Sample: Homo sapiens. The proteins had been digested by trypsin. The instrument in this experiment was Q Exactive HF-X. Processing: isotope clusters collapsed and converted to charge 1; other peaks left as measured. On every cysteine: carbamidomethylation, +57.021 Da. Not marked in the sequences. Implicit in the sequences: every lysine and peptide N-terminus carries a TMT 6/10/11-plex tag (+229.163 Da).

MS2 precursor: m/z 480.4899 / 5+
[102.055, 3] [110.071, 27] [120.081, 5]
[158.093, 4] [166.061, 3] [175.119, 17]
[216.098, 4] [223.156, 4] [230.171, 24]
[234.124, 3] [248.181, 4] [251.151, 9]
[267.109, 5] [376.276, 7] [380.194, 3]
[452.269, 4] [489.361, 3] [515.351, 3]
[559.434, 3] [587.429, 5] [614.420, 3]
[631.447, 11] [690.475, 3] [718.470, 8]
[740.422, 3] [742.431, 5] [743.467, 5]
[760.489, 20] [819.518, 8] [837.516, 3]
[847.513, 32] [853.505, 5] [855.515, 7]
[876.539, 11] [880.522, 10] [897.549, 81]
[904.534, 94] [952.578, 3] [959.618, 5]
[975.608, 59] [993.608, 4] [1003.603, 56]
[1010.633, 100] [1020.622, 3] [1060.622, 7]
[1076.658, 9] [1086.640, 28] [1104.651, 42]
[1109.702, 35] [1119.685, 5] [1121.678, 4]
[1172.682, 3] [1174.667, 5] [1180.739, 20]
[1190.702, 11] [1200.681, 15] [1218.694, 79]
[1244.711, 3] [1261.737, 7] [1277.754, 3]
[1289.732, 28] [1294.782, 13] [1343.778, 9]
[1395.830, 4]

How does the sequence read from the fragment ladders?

With m/z 480.4899 and charge 5+, the precursor has a neutral mass of 2397.413 Da.

y ions: C-terminus first, starting mass water plus a proton (19.018):
y1 175.119: +156.101 = R
y3 631.447: +456.328 = perhaps K(+229.16) + V (order unknown)
y4 760.489: +129.042 = E
y5 897.549: +137.060 = H
y6 1010.633: +113.084 = L/I
y7 1109.702: +99.069 = V
y8 1180.739: +71.037 = A
y9 1294.782: +114.043 = N
y10 1395.830: +101.048 = T
Step from the last y ion to MH+: 1002.59 = a gap (residues unknown)

b-ion series, N-terminus onward, starting at 1.007 (a proton):
b1 587.429: +586.422 = K(+229.16) with the terminal +229.16
b2 718.470: +131.041 = M
b3 847.513: +129.043 = E
b4 904.534: +57.021 = G
b5 1003.603: +99.069 = V
b6 1104.651: +101.048 = T
b7 1218.694: +114.043 = N
b8 1289.732: +71.038 = A

Putting the steps together: KMEGVTNAVLHE{456.328}R. This is not a full sequence. Any L could be I.

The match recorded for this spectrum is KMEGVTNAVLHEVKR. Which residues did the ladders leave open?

456.328 Da is VK(tmt), whose residues add up to 456.326.
Its calculated mass is 2397.413 Da, and the precursor gives 2397.413.

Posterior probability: 0.99
Explained peaks: 1010.633: y(6); 904.534: b(4); 897.549: y(5); 1218.694: b(7); 975.608: a(5); 1003.603: b(5); 1104.651: b(6); 1109.702: y(7); 847.513: b(3); 1086.640: b(6)-H2O; 1289.732: b(8); 110.071: imm(H); 230.171: intact tag; 1180.739: y(8); 760.489: y(4); 175.119: y(1); 1200.681: b(7)-H2O; 1294.782: y(9); 1190.702: a(7); 876.539: a(4); 631.447: y(3); 880.522: y(5)-NH3; 1076.658: a(6); 251.151: int LH; 819.518: a(3); 718.470: b(2); 1261.737: a(8); 587.429: b(1); 267.109: int HE; 743.467: y(4)-NH3; 158.093: y(1)-NH3; 1395.830: y(10); 216.098: int TN; 993.608: y(6)-NH3; 223.156: int LH-CO; 690.475: a(2); 559.434: a(1); 380.194: int LHE; 515.351: y(2)-NH3; 102.055: imm(E); 614.420: y(3)-NH3; 1277.754: y(9)-NH3